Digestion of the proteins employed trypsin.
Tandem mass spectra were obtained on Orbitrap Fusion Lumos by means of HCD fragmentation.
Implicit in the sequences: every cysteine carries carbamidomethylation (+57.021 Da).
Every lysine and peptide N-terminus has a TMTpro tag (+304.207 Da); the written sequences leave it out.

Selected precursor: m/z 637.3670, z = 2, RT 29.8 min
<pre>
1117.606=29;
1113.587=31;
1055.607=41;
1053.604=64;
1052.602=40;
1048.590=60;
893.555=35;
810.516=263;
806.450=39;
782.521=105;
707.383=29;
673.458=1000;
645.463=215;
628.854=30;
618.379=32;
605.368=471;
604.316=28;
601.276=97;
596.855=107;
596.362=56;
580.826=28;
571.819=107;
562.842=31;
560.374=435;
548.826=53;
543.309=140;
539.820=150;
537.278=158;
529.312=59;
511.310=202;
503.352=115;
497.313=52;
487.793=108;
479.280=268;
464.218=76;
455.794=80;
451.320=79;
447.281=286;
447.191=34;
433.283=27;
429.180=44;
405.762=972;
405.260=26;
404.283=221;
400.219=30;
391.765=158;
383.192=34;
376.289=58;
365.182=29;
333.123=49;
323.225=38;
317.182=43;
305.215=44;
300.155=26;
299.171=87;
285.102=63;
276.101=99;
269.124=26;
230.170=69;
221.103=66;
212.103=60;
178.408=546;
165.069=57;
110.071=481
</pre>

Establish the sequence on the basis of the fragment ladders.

The precursor, m/z 637.3670 with charge state 2+, has neutral mass 1272.719 Da.

y ions, from the C-terminus, starting at water plus a proton (19.018):
y? 317.182: +298.164 = unidentified residues
y? 464.218: +147.036 = M(+15.99)
y? 601.276: +137.058 = H
How far from the last y ion to MH+? 672.45 = unidentified residues

b ladder, read from the N-terminal end, beginning with a proton (1.007):
b1 404.283: +403.276 = V with the terminal +304.21
b2 503.352: +99.069 = V
b3 560.374: +57.022 = G
b4 673.458: +113.084 = L/I
b5 810.516: +137.058 = H

These steps get as far as VVGLHM[Oxidation][gap 298.164], leaving the gaps open. Leu and Ile weigh the same, so both are written L.

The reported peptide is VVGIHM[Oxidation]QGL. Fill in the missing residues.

QGL accounts for the 298.164 gap (calc. 298.164).
Total: 1272.718 Da calculated, 1272.719 Da from the precursor.

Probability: 99%
Assigned peaks: {"H immonium": 110.071, "internal-M[Oxidation]Q": 276.101, "internal-HM[Oxidation]": 285.102, "y_3-H2O": 299.171, "y_3-NH3": 300.155, "tag ion": 305.215, "y_3": 317.182, "internal-M[Oxidation]QG": 333.123, "a_1": 376.289, "y_4-CH4SO": 400.219, "b_1": 404.283, "b_5++": 405.762, "y_4-NH3": 447.191, "y_4": 464.218, "b_6++": 479.280, "b_2": 503.352, "y_5-CH4SO": 537.278, "b_7++": 543.309, "b_3": 560.374, "b_8++": 571.819, "y_5": 601.276, "precursor-CH4SO++": 605.368, "precursor-NH3++": 628.854, "a_4": 645.463, "b_4": 673.458, "y_7-CH4SO": 707.383, "a_5": 782.521, "y_8-CH4SO": 806.450, "b_5": 810.516, "b_6-CH4SO": 893.555}